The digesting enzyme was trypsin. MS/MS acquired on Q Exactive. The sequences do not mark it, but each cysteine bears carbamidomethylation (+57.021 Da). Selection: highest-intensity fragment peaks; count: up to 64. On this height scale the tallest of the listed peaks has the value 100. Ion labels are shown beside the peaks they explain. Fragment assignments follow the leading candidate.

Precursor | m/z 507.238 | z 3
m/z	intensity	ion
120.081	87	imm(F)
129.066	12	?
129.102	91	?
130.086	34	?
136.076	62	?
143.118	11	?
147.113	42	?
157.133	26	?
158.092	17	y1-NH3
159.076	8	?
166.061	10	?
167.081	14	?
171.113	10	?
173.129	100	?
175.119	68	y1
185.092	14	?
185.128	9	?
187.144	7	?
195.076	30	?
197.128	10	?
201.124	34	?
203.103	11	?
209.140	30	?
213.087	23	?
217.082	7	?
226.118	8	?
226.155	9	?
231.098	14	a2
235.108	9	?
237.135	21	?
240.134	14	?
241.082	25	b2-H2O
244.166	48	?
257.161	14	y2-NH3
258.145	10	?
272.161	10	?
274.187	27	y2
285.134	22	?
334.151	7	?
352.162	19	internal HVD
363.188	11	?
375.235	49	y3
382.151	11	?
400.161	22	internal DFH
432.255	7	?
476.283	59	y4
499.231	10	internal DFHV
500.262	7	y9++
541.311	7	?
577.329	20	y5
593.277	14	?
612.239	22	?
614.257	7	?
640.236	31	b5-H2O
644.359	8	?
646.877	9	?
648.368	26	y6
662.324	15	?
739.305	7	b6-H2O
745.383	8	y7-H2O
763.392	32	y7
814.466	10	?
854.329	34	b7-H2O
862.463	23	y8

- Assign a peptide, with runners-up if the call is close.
  EEDFHVDATTTVR
Estimated confidence: 99%

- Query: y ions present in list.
  y1, y2, y3, y4, y5, y6, y7, y8 and y9.

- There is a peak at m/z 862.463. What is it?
  The signal at m/z 862.463 corresponds to y8, namely the last 8 residues (VDATTTVR), charge 1+.

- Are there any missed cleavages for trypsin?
  The peptide contains none.